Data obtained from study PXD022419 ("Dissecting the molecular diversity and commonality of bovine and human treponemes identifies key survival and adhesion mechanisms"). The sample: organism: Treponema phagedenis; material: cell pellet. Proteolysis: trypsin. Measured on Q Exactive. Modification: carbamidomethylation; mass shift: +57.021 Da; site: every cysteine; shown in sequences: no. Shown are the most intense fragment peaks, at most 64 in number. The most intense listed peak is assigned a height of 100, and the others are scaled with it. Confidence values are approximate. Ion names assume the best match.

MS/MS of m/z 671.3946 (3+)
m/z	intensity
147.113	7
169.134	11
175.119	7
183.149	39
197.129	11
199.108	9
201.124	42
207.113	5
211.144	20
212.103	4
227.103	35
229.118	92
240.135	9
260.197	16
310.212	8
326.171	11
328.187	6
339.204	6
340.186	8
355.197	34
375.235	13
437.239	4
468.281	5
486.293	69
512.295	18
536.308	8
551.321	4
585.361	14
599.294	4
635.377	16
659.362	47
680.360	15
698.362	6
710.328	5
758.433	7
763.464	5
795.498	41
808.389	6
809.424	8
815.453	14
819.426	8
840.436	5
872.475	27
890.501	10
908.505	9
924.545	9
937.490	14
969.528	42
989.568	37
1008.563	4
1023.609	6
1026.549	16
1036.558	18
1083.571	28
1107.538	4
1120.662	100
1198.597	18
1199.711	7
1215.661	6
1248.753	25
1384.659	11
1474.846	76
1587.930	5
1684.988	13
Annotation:
147.113	y1+ +K
260.197	y2+ +I
486.293	y4+ +PE
585.361	y5+ +V
795.498	y7+ +PI
924.545	y8+ +E
1023.609	y9+ +V
1120.662	y10+ +P
1248.753	y11+ +K
1474.846	y13+ +PE
1587.930	y14+ +L
1684.988	y15+ +P
229.118	b2+ +VE
328.187	b3+ +V
635.377	b6+ +PLP
989.568	b9+ +EKP
468.281	y4-H2O+
536.308	b10-NH3++
201.124	a2+
169.134	internal-VP-CO
183.149	internal-PL-CO
197.129	internal-VP
199.108	internal-PE-CO
211.144	internal-PL
227.103	internal-PE
310.212	internal-VPL
326.171	internal-EVP
340.186	internal-LPE
355.197	internal-PEK
437.239	internal-PLPE
551.321	internal-PEKPV
680.360	internal-PEKPVE
Proposed peptide: VEVPLPEKPVEPIVPEIK
Confidence: 0.99
Elemental formula: C95H158N20O27; Explained intensity: 67%; Source protein: Uncharacterized protein (FUT82_05430, A0A0B7GX56); Protein positions: 182-199; Observed mass: 2011.162 Da; Stretches of unproven order: V1-E2, P12-I13, P15-E16